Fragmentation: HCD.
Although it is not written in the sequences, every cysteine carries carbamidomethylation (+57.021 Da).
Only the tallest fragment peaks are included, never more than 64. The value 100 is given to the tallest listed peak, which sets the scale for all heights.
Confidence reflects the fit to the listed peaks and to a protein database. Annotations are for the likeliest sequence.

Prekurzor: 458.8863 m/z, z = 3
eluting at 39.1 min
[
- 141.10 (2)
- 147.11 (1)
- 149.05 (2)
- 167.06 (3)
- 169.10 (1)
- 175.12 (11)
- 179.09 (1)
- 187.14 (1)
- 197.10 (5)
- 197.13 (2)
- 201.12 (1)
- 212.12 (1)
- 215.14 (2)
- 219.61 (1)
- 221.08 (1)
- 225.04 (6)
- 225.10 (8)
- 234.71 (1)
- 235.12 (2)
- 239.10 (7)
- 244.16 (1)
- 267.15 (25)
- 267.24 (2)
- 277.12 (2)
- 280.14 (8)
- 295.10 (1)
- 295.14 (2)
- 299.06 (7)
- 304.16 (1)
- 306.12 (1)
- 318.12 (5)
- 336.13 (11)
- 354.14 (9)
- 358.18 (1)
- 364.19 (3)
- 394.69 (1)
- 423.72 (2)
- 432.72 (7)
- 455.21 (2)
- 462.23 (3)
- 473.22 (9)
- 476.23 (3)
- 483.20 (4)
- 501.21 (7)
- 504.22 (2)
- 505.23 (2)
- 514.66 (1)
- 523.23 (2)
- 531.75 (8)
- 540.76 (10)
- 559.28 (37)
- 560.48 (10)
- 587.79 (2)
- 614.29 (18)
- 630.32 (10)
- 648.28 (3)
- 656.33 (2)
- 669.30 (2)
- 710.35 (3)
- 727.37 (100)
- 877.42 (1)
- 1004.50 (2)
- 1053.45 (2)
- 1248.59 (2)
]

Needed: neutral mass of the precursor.
With 1.00728 as the proton mass, (m/z − 1.00728) × 3 = 1373.637 Da.

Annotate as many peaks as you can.
y1 +R at 175.12, y2 +E at 304.16, y4 +SA at 462.23, y5 +P at 559.28, y5²⁺ at 280.14, y6 +A at 630.32, y7 +P at 727.37, y7²⁺ at 364.19, y8²⁺ +H at 432.72, y9²⁺ +S at 476.23, y10²⁺ +E at 540.76, y11²⁺ +F at 614.29, b2 +FF at 295.14, b5 +ESH at 648.28, y3-NH3 at 358.18, y7-NH3 at 710.35, y8-H2O²⁺ at 423.72, y10-H2O²⁺ at 531.75, a2 at 267.15, int PA-CO at 141.10, int PA at 169.10, int SH-CO at 197.10, int SH at 225.10, int HP at 235.12, int FE at 277.12, int ESH-H2O at 336.13, int ESH at 354.14, int FESH at 501.21

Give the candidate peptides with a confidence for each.
FFESHPAPSAER
Estimated probability: 99%

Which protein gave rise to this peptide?
Puromycin-sensitive aminopeptidase (NPEPPS, P55786), residues 871 to 882.